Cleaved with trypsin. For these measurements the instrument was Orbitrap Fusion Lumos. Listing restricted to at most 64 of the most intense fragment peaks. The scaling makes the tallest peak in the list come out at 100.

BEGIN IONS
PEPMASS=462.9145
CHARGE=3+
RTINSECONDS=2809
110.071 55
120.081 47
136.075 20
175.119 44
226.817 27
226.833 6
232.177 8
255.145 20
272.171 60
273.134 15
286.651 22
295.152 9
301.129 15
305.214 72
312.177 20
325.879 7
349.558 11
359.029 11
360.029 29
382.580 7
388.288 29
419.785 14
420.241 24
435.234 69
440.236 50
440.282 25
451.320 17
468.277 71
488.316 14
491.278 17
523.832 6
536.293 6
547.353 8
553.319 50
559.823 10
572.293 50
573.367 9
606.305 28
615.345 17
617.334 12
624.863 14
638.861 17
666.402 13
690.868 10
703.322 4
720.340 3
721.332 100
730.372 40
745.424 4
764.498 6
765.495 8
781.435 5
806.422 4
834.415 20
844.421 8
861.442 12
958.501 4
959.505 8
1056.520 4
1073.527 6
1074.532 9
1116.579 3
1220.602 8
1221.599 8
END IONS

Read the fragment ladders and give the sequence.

The neutral mass calculated from the precursor m/z 462.9145 and charge 3+ is 1385.722 Da.

Start at 19.018 (water plus a proton) and follow the y series from the C-terminus:
y1 175.119: +156.101 = R
y2 312.177: +137.058 = H
y3 440.236: +128.059 = Q
y4 553.319: +113.083 = L/I
y5 666.402: +113.083 = L/I
y6 781.435: +115.033 = possibly D
What is left from the last y ion to MH+: 605.29 = a gap (could be D + W, after taking off the terminal +304.21, in either order)

b ladder as read from the N-terminus, with a proton (1.007) as the base:
b1 420.241: +419.234 = D with the terminal +304.21
b2 491.278: +71.037 = A
b3 606.305: +115.027 = D
b4 721.332: +115.027 = possibly D
b5 834.415: +113.083 = L/I

Partial sequence: (tmtpro)-DAD[115.027]LLQHR. Each L may be isoleucine.

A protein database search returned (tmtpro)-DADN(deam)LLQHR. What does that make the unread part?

N(deam) accounts for the 115.027 gap (calc. 115.027).
Calculated mass 1385.722 Da; observed 1385.722 Da.

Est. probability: 99%
Identified fragments: {"110.071": "H immonium", "175.119": "y1", "295.152": "y2-NH3", "305.214": "cleaved tag", "312.177": "y2", "420.241": "b1", "440.236": "y3", "491.278": "b2", "536.293": "y4-NH3", "553.319": "y4", "606.305": "b3", "666.402": "y5", "703.322": "b4-H2O", "721.332": "b4", "781.435": "y6", "806.422": "a5", "834.415": "b5"}